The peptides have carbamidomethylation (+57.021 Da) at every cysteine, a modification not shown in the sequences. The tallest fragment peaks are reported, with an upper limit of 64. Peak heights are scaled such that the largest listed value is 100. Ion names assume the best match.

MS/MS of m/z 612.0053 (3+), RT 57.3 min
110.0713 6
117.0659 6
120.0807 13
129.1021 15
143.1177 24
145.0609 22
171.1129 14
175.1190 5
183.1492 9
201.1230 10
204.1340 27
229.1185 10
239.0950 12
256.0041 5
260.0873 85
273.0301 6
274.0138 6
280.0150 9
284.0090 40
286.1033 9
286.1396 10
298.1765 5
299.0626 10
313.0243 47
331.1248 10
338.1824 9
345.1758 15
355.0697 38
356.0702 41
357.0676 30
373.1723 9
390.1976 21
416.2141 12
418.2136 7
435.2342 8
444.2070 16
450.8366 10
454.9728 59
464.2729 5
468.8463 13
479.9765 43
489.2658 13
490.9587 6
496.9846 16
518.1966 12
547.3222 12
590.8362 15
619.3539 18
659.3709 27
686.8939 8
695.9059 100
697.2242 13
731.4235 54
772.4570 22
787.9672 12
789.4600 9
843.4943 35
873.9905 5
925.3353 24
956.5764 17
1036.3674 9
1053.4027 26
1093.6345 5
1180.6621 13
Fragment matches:
mz,ion
204.1340,y2+ +GK
390.1976,y4+ +GE
489.2658,y5+ +V
659.3709,y7+ +GL
772.4570,y8+ +L
843.4943,y9+ +A
956.5764,y10+ +L
1093.6345,y11+ +H
547.3222,y11++
1180.6621,y12+ +S
590.8362,y12++
695.9059,y14++ +PL
731.4235,y15++ +A
787.9672,y16++ +L
873.9905,y18++ +GD
145.0609,b2+ +SG
260.0873,b3+ +D
373.1723,b4+ +L
444.2070,b5+ +A
129.1021,y1-H2O+
686.8939,y14-H2O++
117.0659,a2+
345.1758,a4+
416.2141,a5+
143.1177,LG-CO internal
171.1129,LG internal
201.1230,LS internal
229.1185,DL internal
286.1396,GDL internal
298.1765,PLS internal
338.1824,LSH internal
435.2342,PLSH internal
619.3539,PLSHLA internal
110.0713,immonium H
Candidate: SGDLAPLSHLALGLVGEGK 0.99
Mods: none
Protein: Histidine ammonia-lyase (HAL, P42357)
Species: Homo sapiens
Neutral mass: 1832.994 Da

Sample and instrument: The sample comes from Homo sapiens. Frag. method: HCD.